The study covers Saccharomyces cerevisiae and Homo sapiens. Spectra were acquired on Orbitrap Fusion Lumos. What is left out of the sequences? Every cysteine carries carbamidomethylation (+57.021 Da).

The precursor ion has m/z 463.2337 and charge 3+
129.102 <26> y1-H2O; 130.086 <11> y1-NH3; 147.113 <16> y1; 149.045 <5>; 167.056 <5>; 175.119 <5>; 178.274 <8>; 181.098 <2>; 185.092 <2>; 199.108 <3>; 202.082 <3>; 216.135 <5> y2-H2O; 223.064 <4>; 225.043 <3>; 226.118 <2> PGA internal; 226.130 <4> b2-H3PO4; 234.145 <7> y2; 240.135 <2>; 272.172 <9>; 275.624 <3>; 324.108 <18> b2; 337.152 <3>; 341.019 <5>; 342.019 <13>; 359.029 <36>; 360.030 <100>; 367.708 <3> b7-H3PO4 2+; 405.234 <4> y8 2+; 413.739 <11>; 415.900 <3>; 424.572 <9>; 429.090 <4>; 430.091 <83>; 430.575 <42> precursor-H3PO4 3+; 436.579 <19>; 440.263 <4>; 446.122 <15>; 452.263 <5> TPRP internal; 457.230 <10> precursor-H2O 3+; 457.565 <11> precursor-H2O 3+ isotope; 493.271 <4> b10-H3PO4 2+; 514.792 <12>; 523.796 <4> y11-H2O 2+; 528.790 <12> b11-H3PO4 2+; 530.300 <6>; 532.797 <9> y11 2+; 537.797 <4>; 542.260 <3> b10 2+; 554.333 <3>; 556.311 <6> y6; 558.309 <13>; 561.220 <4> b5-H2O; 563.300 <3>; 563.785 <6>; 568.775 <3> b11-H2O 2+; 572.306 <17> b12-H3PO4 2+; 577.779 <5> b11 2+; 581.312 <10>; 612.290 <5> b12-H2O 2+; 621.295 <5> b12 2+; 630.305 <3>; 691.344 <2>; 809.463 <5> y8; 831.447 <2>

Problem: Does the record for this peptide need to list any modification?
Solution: Yes, this peptide has phosphorylation on S2.

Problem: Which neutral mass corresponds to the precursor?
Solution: 1386.679 Da, from (m/z − 1.00728) × 3.

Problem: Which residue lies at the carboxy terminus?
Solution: Lysine (K).

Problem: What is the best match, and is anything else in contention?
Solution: RS(ph)PGTPRPPGASK
Confidence: secure, 98%
Other contenders: none

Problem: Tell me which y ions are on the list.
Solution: y1, y2, y6, y8 and y11.

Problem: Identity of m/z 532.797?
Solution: That peak, m/z 532.797, is y11 2+: the last 11 residues (PGTPRPPGASK), charge 2+.

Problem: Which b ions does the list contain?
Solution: b2, b10, b11 and b12.